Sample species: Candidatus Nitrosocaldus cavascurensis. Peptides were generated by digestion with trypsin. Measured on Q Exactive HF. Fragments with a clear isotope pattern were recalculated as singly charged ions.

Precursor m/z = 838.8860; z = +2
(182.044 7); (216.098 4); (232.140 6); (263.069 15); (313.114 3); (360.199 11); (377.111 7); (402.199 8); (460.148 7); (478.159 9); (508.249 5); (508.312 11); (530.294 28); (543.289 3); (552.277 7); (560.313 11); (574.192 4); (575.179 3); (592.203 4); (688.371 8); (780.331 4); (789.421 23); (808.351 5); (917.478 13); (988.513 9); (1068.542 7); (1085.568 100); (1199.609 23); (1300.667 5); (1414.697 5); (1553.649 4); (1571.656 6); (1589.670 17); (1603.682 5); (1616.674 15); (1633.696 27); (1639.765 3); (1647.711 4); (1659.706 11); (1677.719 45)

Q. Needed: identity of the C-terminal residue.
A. Arginine (R)

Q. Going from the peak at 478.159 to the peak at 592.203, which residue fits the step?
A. They sit 114.044 apart, and that matches asparagine (N) (residue mass 114.043).

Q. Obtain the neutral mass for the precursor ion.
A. With 1.00728 as the proton mass, (m/z − 1.00728) × 2 = 1675.757 Da.

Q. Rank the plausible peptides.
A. DM[+15.9949]NTNPAQTQSIQGR
Reliability: confident, 99%

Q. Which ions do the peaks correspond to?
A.
216.098  NT internal
232.140  y2
263.069  b2
313.114  b3-CH4SO
360.199  y3
377.111  b3
460.148  b4-H2O
478.159  b4
543.289  y10++
560.313  y5
574.192  b5-H2O
575.179  b5-NH3
592.203  b5
688.371  y6
789.421  y7
917.478  y8
988.513  y9
1068.542  y10-NH3
1085.568  y10
1199.609  y11
1300.667  y12
1414.697  y13

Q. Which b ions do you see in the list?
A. b2, b3, b4 and b5.

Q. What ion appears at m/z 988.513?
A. mz=988.513; ion=y9; description=the last 9 residues (AQTQSIQGR), charge 1+

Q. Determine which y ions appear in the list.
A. y2, y3, y5, y6, y7, y8, y9, y10, y11, y12 and y13.

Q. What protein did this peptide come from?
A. Putative Surface associated S-layer protein (NCAV_0187, A0A2K5AP30), residues 902 to 916.